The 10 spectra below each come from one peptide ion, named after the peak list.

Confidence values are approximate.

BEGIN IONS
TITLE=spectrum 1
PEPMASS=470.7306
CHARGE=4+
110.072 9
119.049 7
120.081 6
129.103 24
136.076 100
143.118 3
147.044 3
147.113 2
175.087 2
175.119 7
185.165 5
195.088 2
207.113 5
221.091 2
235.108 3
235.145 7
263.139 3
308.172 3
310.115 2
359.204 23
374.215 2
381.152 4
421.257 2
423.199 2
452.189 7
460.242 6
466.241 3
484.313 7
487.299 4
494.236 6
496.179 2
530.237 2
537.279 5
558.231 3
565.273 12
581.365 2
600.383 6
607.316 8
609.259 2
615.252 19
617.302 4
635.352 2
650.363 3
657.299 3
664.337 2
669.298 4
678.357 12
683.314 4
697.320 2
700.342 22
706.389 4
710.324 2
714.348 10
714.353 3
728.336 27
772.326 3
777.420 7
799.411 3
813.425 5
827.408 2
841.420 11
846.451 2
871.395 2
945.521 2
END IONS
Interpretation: YDNEHLYVMDIKPSR (firm)
Explained peaks:
* 110.07 = H immonium
* 136.08 = Y immonium
* 175.12 = y1
* 359.20 = y3
* 381.15 = int. NEH
* 487.30 = y4
* 494.24 = int. NEHL
* 496.18 = int. DNEH
* 600.38 = y5
* 772.33 = b6
* 846.45 = y7
* 945.52 = y8

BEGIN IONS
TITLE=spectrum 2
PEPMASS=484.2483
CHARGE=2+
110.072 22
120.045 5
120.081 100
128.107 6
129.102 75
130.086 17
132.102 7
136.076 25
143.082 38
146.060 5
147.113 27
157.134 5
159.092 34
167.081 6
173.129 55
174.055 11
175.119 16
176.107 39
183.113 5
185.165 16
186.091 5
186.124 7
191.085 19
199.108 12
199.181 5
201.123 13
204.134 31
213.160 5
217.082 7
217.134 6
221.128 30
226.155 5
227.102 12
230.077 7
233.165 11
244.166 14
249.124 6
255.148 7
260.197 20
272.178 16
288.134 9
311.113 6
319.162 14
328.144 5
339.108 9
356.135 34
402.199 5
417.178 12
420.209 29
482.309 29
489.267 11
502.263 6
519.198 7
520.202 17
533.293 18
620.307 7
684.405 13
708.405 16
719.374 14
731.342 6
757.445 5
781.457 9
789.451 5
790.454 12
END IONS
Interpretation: FTWITDGK (firm)
Explained peaks:
* 120.08 = F immonium
* 129.10 = y1-H2O
* 130.09 = y1-NH3
* 147.11 = y1
* 159.09 = W immonium
* 186.12 = y2-H2O
* 204.13 = y2
* 221.13 = a2
* 249.12 = b2
* 319.16 = y3
* 402.20 = y4-H2O
* 420.21 = y4
* 502.26 = int. TWIT
* 533.29 = y5
* 719.37 = y6

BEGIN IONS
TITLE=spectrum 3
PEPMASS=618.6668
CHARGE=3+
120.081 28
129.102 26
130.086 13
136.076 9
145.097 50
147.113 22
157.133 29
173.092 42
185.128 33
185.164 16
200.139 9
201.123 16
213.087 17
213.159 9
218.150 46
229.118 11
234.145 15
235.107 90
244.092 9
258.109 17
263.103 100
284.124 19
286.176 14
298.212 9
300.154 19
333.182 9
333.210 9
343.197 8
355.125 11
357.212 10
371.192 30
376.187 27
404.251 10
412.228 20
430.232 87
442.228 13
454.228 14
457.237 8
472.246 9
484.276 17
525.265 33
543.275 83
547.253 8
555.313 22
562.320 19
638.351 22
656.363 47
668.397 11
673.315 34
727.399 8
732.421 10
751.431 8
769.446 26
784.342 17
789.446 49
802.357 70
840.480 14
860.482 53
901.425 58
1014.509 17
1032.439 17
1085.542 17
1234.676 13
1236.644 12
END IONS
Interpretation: TAIADAIIALVEENPDAK (firm)
Explained peaks:
* 129.10 = y1-H2O
* 130.09 = y1-NH3
* 145.10 = a2
* 147.11 = y1
* 157.13 = int. AI-CO
* 173.09 = b2
* 185.13 = int. AI
* 185.16 = int. LV-CO
* 200.14 = y2-H2O
* 201.12 = y2-NH3
* 213.09 = int. PD
* 213.16 = int. LV
* 218.15 = y2
* 229.12 = int. VE
* 244.09 = int. EN
* 258.11 = int. ADA
* 284.12 = int. PDA
* 286.18 = b3
* 298.21 = int. AII
* 300.15 = int. IAD
* 357.21 = b4
* 371.19 = int. AIAD
* 430.23 = y4
* 454.23 = b5-H2O
* 472.25 = b5
* 525.27 = b6-H2O
* 543.28 = b6
* 638.35 = b7-H2O
* 656.36 = b7
* 673.32 = y6
* 751.43 = b8-H2O
* 769.45 = b8
* 784.34 = y7-H2O
* 802.36 = y7
* 840.48 = b9
* 901.43 = y8
* 1014.51 = y9
* 1085.54 = y10

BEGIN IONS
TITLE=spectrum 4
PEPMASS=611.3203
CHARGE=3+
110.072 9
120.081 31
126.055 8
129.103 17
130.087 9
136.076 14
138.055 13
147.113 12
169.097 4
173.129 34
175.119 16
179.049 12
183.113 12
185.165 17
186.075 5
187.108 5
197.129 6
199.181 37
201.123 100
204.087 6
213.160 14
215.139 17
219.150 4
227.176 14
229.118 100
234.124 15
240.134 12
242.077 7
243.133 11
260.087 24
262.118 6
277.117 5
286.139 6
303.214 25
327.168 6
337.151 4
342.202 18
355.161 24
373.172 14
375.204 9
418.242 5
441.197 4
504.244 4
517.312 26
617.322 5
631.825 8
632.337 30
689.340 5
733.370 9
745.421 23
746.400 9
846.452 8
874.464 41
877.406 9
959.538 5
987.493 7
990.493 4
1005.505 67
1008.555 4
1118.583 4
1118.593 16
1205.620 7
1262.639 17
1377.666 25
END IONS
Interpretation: VELLDGSIMELDVDRK (firm)
Explained peaks:
* 129.10 = y1-H2O
* 130.09 = y1-NH3
* 147.11 = y1
* 199.18 = int. LL-CO
* 201.12 = a2
* 215.14 = int. EL-CO
* 227.18 = int. LL
* 229.12 = b2
* 242.08 = int. DGS-H2O
* 243.13 = int. EL
* 260.09 = int. DGS
* 286.14 = int. LDG
* 303.21 = y2
* 342.20 = b3
* 373.17 = int. LDGS
* 418.24 = y3
* 517.31 = y4
* 631.83 = y11++
* 632.34 = y5
* 689.34 = y12++
* 745.42 = y6
* 874.46 = y7
* 987.49 = y8-H2O
* 1005.51 = y8
* 1118.58 = y9
* 1205.62 = y10
* 1262.64 = y11
* 1377.67 = y12

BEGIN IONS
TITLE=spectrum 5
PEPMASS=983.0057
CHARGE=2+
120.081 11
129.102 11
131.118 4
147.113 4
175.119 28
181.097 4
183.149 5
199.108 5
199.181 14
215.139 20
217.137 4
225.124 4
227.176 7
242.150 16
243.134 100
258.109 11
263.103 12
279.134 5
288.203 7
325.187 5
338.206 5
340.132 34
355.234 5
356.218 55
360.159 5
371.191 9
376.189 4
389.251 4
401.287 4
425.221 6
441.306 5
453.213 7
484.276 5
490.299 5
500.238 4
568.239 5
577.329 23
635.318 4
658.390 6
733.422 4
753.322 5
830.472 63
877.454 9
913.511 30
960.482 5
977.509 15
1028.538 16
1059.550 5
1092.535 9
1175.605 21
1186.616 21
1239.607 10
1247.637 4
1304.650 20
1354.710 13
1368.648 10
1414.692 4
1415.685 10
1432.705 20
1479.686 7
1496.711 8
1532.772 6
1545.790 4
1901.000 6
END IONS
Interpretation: IELIQEFDM(+15.99)PGVSTTIR (firm)
Explained peaks:
* 120.08 = F immonium
* 175.12 = y1
* 199.18 = int. LI-CO
* 215.14 = a2
* 225.12 = b2-H2O
* 227.18 = int. LI
* 242.15 = int. IQ
* 243.13 = b2
* 258.11 = int. QE
* 263.10 = int. FD
* 288.20 = y2
* 338.21 = b3-H2O
* 355.23 = int. LIQ
* 356.22 = b3
* 371.19 = int. IQE
* 389.25 = y3
* 484.28 = int. ELIQ
* 490.30 = y4
* 577.33 = y5
* 658.39 = y6-H2O
* 733.42 = y7
* 830.47 = y8
* 913.51 = y9-CH4SO
* 960.48 = y9-NH3
* 977.51 = y9
* 1028.54 = y10-CH4SO
* 1092.54 = y10
* 1175.61 = y11-CH4SO
* 1239.61 = y11
* 1304.65 = y12-CH4SO
* 1368.65 = y12
* 1432.71 = y13-CH4SO
* 1479.69 = y13-NH3
* 1496.71 = y13
* 1545.79 = y14-CH4SO

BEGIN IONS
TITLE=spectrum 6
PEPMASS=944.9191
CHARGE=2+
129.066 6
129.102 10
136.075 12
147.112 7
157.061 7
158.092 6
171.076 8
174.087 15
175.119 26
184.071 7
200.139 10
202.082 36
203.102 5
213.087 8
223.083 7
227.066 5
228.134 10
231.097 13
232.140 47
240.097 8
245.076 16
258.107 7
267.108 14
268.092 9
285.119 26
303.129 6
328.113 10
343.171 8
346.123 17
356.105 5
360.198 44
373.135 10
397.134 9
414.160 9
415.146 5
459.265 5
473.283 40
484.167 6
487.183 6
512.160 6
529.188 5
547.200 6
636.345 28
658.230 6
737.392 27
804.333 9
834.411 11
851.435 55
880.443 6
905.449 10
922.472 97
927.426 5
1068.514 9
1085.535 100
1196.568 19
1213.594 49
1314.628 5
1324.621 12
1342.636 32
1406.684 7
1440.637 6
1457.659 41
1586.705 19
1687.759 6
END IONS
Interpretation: NSTEDEQYANTYLQGR (firm)
Explained peaks:
* 136.08 = Y immonium
* 158.09 = y1-NH3
* 174.09 = a2
* 175.12 = y1
* 184.07 = b2-H2O
* 202.08 = b2
* 203.10 = int. TE-CO
* 213.09 = int. TE-H2O
* 227.07 = int. ED-H2O
* 231.10 = int. TE
* 232.14 = y2
* 240.10 = int. EQ-H2O
* 245.08 = int. ED
* 258.11 = int. EQ
* 285.12 = b3-H2O
* 303.13 = b3
* 328.11 = int. TED-H2O
* 343.17 = y3-NH3
* 346.12 = int. TED
* 360.20 = y3
* 373.14 = int. DEQ
* 414.16 = b4-H2O
* 415.15 = b4-NH3
* 473.28 = y4
* 529.19 = b5-H2O
* 547.20 = b5
* 636.35 = y5
* 658.23 = b6-H2O
* 737.39 = y6
* 834.41 = y7-NH3
* 851.44 = y7
* 905.45 = y8-NH3
* 922.47 = y8
* 1068.51 = y9-NH3
* 1085.54 = y9
* 1196.57 = y10-NH3
* 1213.59 = y10
* 1324.62 = y11-H2O
* 1342.64 = y11
* 1440.64 = y12-NH3
* 1457.66 = y12
* 1586.71 = y13
* 1687.76 = y14

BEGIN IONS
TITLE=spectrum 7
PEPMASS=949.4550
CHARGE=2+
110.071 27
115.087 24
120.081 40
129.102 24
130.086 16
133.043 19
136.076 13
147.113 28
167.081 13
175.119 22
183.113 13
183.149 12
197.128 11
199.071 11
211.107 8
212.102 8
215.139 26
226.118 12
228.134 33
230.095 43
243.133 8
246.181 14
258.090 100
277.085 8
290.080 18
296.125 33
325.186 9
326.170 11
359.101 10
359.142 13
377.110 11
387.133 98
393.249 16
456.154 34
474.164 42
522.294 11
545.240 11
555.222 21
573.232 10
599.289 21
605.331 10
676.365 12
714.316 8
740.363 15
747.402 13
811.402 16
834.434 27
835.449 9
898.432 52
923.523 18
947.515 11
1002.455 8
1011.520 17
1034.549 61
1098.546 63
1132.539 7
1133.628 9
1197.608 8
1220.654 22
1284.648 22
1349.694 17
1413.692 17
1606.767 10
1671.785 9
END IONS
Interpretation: INPC(+57.02)ESVSISAAM(+15.99)EFVK (firm)
Explained peaks:
* 120.08 = F immonium
* 129.10 = y1-H2O
* 130.09 = y1-NH3
* 133.04 = C(cam) immonium
* 147.11 = y1
* 211.11 = b2-NH3
* 228.13 = b2
* 246.18 = y2
* 325.19 = b3
* 359.10 = int. C(+57.02)ES-H2O
* 377.11 = int. C(+57.02)ES
* 387.13 = int. PC(+57.02)E
* 393.25 = y3
* 474.16 = int. PC(+57.02)ES
* 522.29 = y4
* 573.23 = int. PC(+57.02)ESV
* 605.33 = y5-CH4SO
* 676.37 = y6-CH4SO
* 740.36 = y6
* 747.40 = y7-CH4SO
* 811.40 = y7
* 834.43 = y8-CH4SO
* 898.43 = y8
* 947.52 = y9-CH4SO
* 1011.52 = y9
* 1034.55 = y10-CH4SO
* 1098.55 = y10
* 1197.61 = y11
* 1220.65 = y12-CH4SO
* 1284.65 = y12
* 1349.69 = y13-CH4SO
* 1413.69 = y13
* 1606.77 = y15-CH4SO

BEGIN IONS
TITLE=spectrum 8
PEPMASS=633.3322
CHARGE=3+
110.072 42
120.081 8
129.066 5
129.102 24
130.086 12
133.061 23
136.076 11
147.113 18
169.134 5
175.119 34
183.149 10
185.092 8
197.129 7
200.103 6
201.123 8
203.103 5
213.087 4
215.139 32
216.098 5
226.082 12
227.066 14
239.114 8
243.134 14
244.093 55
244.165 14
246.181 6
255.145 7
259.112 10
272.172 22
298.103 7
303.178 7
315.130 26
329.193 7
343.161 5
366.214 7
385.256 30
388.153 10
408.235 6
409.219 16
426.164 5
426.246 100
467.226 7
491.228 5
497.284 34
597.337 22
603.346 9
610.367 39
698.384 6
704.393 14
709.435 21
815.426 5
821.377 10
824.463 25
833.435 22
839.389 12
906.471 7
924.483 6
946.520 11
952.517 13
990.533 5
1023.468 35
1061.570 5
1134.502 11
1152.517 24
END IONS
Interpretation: HTEVKEDIIETTVVER (firm)
Explained peaks:
* 110.07 = H immonium
* 175.12 = y1
* 239.11 = b2
* 467.23 = b4
* 603.35 = y5
* 704.39 = y6
* 815.43 = y7-H2O
* 821.38 = b7-H2O
* 833.44 = y7
* 839.39 = b7
* 946.52 = y8

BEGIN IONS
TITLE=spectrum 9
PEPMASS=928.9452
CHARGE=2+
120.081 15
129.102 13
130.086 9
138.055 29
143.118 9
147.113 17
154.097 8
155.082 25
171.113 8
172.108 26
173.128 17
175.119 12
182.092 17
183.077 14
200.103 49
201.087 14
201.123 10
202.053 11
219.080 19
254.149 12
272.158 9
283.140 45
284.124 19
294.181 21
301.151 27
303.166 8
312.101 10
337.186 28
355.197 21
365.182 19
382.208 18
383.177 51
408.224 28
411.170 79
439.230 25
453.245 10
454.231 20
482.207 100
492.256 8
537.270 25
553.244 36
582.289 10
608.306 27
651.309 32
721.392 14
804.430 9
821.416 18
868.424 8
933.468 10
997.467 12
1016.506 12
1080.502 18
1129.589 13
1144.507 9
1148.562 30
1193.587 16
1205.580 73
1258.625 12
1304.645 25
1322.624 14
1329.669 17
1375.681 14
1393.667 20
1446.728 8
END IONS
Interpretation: QATVAELM(+15.99)EM(+15.99)LAENFK (firm)
Explained peaks:
* 120.08 = F immonium
* 129.10 = y1-H2O
* 130.09 = y1-NH3
* 147.11 = y1
* 172.11 = a2
* 182.09 = b2-H2O
* 183.08 = b2-NH3
* 200.10 = b2
* 283.14 = b3-H2O
* 284.12 = b3-NH3
* 294.18 = y2
* 301.15 = b3
* 382.21 = b4-H2O
* 408.22 = y3
* 453.25 = b5-H2O
* 454.23 = b5-NH3
* 537.27 = y4
* 582.29 = b6-H2O
* 608.31 = y5
* 721.39 = y6
* 804.43 = y7-CH4SO
* 868.42 = y7
* 933.47 = y8-CH4SO
* 997.47 = y8
* 1080.50 = y9-CH4SO
* 1144.51 = y9
* 1193.59 = y10-CH4SO
* 1322.62 = y11-CH4SO
* 1393.67 = y12-CH4SO

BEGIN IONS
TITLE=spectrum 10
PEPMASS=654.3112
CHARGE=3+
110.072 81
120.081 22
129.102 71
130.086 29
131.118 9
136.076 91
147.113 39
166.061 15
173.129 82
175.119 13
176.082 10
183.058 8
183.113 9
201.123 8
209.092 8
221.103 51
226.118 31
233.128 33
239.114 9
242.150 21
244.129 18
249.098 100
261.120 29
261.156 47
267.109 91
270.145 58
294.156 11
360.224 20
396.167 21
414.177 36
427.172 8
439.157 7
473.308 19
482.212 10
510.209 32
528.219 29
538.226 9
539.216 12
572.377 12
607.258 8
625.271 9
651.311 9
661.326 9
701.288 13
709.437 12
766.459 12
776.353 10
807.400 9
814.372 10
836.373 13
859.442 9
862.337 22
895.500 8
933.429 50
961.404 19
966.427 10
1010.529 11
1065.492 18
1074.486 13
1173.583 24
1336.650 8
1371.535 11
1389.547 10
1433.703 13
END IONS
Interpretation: EHFNPYYDEGHVIVNK (firm)
Explained peaks:
* 110.07 = H immonium
* 120.08 = F immonium
* 129.10 = y1-H2O
* 130.09 = y1-NH3
* 136.08 = Y immonium
* 147.11 = y1
* 239.11 = a2
* 244.13 = y2-NH3
* 249.10 = b2-H2O
* 261.16 = y2
* 267.11 = b2
* 294.16 = int. GHV
* 360.22 = y3
* 396.17 = b3-H2O
* 414.18 = b3
* 439.16 = int. DEGH
* 473.31 = y4
* 510.21 = b4-H2O
* 528.22 = b4
* 538.23 = int. NPYY
* 539.22 = int. PYYD
* 572.38 = y5
* 607.26 = b5-H2O
* 625.27 = b5
* 709.44 = y6
* 766.46 = y7
* 895.50 = y8
* 1010.53 = y9
* 1173.58 = y10
* 1336.65 = y11
* 1371.54 = b11-H2O
* 1389.55 = b11
* 1433.70 = y12

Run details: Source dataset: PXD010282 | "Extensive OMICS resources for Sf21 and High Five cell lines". Species in the dataset: Spodoptera frugiperda and Trichoplusia ni. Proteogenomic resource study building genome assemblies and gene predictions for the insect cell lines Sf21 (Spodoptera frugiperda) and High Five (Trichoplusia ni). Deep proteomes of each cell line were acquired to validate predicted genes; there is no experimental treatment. The sample was digested using trypsin. Fragment peaks have been charge-reduced to 1+ wherever their charge could be determined.